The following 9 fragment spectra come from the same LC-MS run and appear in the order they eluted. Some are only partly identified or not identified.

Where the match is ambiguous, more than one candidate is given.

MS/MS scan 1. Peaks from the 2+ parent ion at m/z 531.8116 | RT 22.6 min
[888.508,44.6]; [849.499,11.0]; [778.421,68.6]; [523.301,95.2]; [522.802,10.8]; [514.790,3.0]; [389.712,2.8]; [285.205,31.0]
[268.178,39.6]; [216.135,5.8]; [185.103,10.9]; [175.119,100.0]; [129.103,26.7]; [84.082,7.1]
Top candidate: KRPQYSKR
Match confidence: likely, 80%
Other possibilities: another sequence or form, long shot, 20%
Peak assignments: 175.119 -> y1 +R, 778.421 -> y6, 389.712 -> y6^2+, 285.205 -> b2 +KR, 888.508 -> b7, 268.178 -> b2-NH3, 523.301 -> p-NH3^2+, 216.135 -> int SK, 84.082 -> Imm-K-NH3

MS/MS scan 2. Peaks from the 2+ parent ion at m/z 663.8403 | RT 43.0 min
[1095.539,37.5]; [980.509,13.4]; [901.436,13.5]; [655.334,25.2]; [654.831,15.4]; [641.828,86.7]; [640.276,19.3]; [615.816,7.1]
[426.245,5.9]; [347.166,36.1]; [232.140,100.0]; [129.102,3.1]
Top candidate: TPARPLSAADDGR
Match confidence: very likely, 90%
Other possibilities: none
Formula: C54H91N19O20
Matched intensity: 61%
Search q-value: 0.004
Peak assignments: 232.140 -> y2 +GR, 347.166 -> y3 +D, 901.436 -> y9, 426.245 -> b4, 980.509 -> b10, 1095.539 -> b11 +D, 654.831 -> p-H2O^2+

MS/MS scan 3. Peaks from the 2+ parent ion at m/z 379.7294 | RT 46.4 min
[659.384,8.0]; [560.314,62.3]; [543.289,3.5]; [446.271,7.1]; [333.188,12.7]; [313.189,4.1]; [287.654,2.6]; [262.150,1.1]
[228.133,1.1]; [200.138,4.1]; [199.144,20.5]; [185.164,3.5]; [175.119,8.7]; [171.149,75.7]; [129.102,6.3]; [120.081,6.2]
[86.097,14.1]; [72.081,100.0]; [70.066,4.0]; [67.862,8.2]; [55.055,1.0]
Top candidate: VVNIASR
Match confidence: near certain, 99%
Other possibilities: none
Formula: C32H59N11O10
Matched intensity: 91%
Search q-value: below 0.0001
Peak assignments: 175.119 -> y1 +R, 262.150 -> y2 +S, 333.188 -> y3 +A, 446.271 -> y4 +I, 560.314 -> y5 +N, 659.384 -> y6 +V, 199.144 -> b2 +VV, 313.189 -> b3 +N, 543.289 -> y5-NH3, 171.149 -> a2, 200.138 -> int NI-CO, 228.133 -> int NI, 72.081 -> Imm-V, 86.097 -> Imm-L/I

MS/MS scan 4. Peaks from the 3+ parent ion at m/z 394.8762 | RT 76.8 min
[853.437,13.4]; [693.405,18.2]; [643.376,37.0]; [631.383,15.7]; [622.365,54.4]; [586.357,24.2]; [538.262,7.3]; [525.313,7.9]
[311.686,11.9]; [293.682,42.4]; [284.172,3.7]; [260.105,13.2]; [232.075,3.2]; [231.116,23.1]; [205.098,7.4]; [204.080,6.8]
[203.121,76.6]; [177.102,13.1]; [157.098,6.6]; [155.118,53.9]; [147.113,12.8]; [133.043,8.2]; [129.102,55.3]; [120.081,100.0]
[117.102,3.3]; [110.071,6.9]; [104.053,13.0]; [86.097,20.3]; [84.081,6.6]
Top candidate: VMVC(cam)APGLAHK
Match confidence: near certain, 99%
Other possibilities: none
Formula: C51H87N15O13S2
Matched intensity: 50%
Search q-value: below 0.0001
Peak assignments: 147.113 -> y1 +K, 284.172 -> y2 +H, 525.313 -> y5 +GLA, 622.365 -> y6 +P, 311.686 -> y6^2+, 693.405 -> y7 +A, 853.437 -> y8 +C(cam), 231.116 -> b2 +VM, 129.102 -> y1-H2O, 203.121 -> a2, 84.081 -> Imm-K-NH3, 86.097 -> Imm-L/I, 104.053 -> Imm-M, 110.071 -> Imm-H, 133.043 -> Imm-C(cam)

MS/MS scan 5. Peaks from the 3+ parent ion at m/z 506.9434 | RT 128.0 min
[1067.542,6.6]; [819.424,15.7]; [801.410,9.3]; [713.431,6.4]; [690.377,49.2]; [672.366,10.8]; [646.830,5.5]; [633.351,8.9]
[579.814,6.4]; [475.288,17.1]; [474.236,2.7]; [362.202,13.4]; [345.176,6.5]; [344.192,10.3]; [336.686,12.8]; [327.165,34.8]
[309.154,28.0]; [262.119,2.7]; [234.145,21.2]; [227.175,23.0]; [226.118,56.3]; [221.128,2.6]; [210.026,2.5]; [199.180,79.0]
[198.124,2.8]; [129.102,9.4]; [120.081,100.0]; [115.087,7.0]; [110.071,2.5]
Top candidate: LLPQTFEGGTLQSK
Match confidence: likely, 75%
Other possibilities: LLPQTFEGGTIQSK, long shot, 25%
These differ only by I and L, which have the same mass.
Peak assignments for the first candidate: 234.145 -> y2 +SK, 362.202 -> y3 +Q, 475.288 -> y4 +L, 633.351 -> y6 +GT, 690.377 -> y7 +G, 819.424 -> y8 +E, 1067.542 -> y10 +TF, 646.830 -> y12^2+ +PQ, 227.175 -> b2 +LL, 129.102 -> y1-H2O, 344.192 -> y3-H2O, 345.176 -> y3-NH3, 672.366 -> y7-H2O, 336.686 -> y7-H2O^2+, 801.410 -> y8-H2O, 199.180 -> a2, 198.124 -> int PQ-CO, 226.118 -> int PQ, 309.154 -> int PQT-H2O, 327.165 -> int PQT, 474.236 -> int PQTF, 120.081 -> Imm-F

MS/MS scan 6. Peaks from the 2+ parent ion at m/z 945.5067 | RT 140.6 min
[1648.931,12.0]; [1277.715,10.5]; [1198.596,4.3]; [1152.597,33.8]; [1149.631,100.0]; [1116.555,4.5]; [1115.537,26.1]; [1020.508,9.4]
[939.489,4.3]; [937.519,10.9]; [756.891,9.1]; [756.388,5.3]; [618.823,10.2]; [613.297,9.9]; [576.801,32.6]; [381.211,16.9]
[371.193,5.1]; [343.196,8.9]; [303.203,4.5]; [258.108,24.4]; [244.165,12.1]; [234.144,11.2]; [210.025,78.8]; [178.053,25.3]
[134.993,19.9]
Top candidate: AADINQKPIGTGPFVFSK
Match confidence: very likely, 90%
Other possibilities: none
Formula: C87H136N22O25
Matched intensity: 39%
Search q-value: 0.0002
Peak assignments: 234.144 -> y2 +SK, 381.211 -> y3 +F, 939.489 -> y9, 1149.631 -> y11 +PI, 1277.715 -> y12 +K, 258.108 -> b3 +AAD, 371.193 -> b4 +I, 613.297 -> b6 +NQ, 343.196 -> a4

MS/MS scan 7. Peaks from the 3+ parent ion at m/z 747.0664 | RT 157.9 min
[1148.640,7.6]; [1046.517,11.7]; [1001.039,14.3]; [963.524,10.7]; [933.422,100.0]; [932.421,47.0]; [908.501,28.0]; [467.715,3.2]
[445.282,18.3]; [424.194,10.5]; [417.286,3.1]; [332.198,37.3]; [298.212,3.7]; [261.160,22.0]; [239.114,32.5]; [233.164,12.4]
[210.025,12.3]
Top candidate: THGQPASPTTLGKELANVVYR
Match confidence: toss-up, 60%
Other possibilities: another sequence or form, toss-up, 40%
Peak assignments: 963.524 -> y8, 1148.640 -> y10 +GK, 908.501 -> y17^2+, 1001.039 -> y19^2+ +GQ, 239.114 -> b2 +TH, 424.194 -> b4 +GQ

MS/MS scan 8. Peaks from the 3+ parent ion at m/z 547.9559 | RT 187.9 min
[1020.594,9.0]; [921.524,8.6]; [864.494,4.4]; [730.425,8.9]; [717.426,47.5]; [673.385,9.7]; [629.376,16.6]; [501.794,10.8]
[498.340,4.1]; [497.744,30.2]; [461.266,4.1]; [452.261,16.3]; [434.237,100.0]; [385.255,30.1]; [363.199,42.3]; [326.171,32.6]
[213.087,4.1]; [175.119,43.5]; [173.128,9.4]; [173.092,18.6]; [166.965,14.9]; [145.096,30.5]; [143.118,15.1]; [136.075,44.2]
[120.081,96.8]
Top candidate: TAYGINTGFGLLASTR
Match confidence: very likely, 90%
Other possibilities: none
Formula: C73H116N20O23
Matched intensity: 70%
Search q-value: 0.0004
Peak assignments: 175.119 -> y1 +R, 363.199 -> y3 +ST, 434.237 -> y4 +A, 717.426 -> y7 +GLL, 864.494 -> y8 +F, 921.524 -> y9 +G, 461.266 -> y9^2+, 173.092 -> b2 +TA, 452.261 -> y9-H2O^2+, 145.096 -> a2, 120.081 -> Imm-F, 136.075 -> Imm-Y

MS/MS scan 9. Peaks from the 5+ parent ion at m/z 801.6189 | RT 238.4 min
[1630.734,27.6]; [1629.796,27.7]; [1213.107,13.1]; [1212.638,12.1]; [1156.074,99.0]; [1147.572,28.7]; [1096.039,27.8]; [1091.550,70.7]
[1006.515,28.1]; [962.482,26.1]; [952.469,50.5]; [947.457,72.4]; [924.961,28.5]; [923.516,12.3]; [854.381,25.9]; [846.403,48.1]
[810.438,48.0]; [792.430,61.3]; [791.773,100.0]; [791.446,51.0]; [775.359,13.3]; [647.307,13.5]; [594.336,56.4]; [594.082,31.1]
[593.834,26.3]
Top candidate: LLPEIAQGTLITSNEIEGLTLHAGHFTSLTAQEQTNR
Match confidence: very likely, 90%
Other possibilities: none
Formula: C174H283N49O59
Matched intensity: 45%
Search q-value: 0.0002
Peak assignments: 647.307 -> y5, 775.359 -> y6 +Q, 846.403 -> y7 +A, 947.457 -> y8 +T, 1147.572 -> y10 +SL, 1006.515 -> y18^2+, 1091.550 -> y20^2+ +GL, 1156.074 -> y21^2+ +E, 1212.638 -> y22^2+ +I, 952.469 -> y26^3+, 923.516 -> b9

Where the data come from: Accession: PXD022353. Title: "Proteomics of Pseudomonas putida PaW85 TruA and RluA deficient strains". Origin (species): Pseudomonas putida KT2440. Conditions of this sample: strain: PaW85 (KT2440 isogenic); material: whole cells; genotype: wild type; medium: M9 glucose + casamino acids; time: mid-log phase. Protease for the digest: trypsin. Spectra from LTQ Orbitrap XL.